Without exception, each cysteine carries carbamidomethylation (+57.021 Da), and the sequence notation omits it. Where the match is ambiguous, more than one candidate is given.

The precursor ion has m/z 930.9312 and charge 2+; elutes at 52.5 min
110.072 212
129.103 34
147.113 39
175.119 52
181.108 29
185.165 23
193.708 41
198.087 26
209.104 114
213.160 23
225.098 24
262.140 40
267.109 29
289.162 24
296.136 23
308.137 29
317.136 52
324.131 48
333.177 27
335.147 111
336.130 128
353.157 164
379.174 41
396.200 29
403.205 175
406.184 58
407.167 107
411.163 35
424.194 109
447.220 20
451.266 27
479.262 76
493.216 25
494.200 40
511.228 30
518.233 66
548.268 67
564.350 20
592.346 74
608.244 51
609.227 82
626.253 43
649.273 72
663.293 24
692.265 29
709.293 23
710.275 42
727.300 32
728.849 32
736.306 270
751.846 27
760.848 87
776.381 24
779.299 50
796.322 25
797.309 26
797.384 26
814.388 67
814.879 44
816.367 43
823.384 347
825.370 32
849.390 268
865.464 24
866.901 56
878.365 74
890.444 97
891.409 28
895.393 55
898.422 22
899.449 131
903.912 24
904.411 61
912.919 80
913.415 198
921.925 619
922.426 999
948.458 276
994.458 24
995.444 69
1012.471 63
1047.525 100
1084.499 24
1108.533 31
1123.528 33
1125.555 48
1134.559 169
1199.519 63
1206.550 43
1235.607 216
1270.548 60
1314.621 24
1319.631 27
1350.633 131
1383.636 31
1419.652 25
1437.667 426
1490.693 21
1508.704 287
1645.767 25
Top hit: QSHASDTSVVLSMDNNR
Match confidence: secure, 99%
Modified residues: none
Calculated mass: 1859.8432 Da
Precursor error: +2.5 ppm
Explained intensity: 75%
Cleavages seen: 16 of 16
Protein: Keratin, type II cytoskeletal 2 oral (KRT76, Q01546)
Protein positions: 330-346
Taxon: Homo sapiens
Annotated peaks:
* 110.072 = imm(H)
* 175.119 = y(1)
* 181.108 = int HA-CO
* 185.165 = int VL-CO
* 198.087 = b(2)-H2O
* 209.104 = int HA
* 213.160 = int VL
* 225.098 = int SH
* 289.162 = y(2)
* 296.136 = int SHA
* 335.147 = b(3)-H2O
* 336.130 = b(3)-NH3
* 353.157 = b(3)
* 396.200 = a(4)
* 403.205 = y(3)
* 406.184 = b(4)-H2O
* 407.167 = b(4)-NH3
* 411.163 = int HASD
* 424.194 = b(4)
* 493.216 = b(5)-H2O
* 494.200 = b(5)-NH3
* 511.228 = b(5)
* 518.233 = y(4)
* 608.244 = b(6)-H2O
* 609.227 = b(6)-NH3
* 626.253 = b(6)
* 649.273 = y(5)
* 709.293 = b(7)-H2O
* 710.275 = b(7)-NH3
* 727.300 = b(7)
* 736.306 = y(6)
* 796.322 = b(8)-H2O
* 797.309 = b(8)-NH3
* 814.879 = y(15)-NH3²⁺
* 823.384 = y(15)²⁺
* 849.390 = y(7)
* 866.901 = y(16)²⁺
* 895.393 = b(9)-H2O
* 921.925 = p-H2O²⁺
* 922.426 = p-NH3²⁺
* 948.458 = y(8)
* 994.458 = b(10)-H2O
* 995.444 = b(10)-NH3
* 1012.471 = b(10)
* 1047.525 = y(9)
* 1108.533 = b(11)-NH3
* 1125.555 = b(11)
* 1134.559 = y(10)
* 1235.607 = y(11)
* 1350.633 = y(12)
* 1419.652 = y(13)-H2O
* 1437.667 = y(13)
* 1490.693 = y(14)-H2O
* 1508.704 = y(14)
* 1645.767 = y(15)

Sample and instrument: Taxon: Homo sapiens. Sample conditions: material: saliva; clinical group: healthy; fraction: 1. The technique used to fragment the peptides was HCD.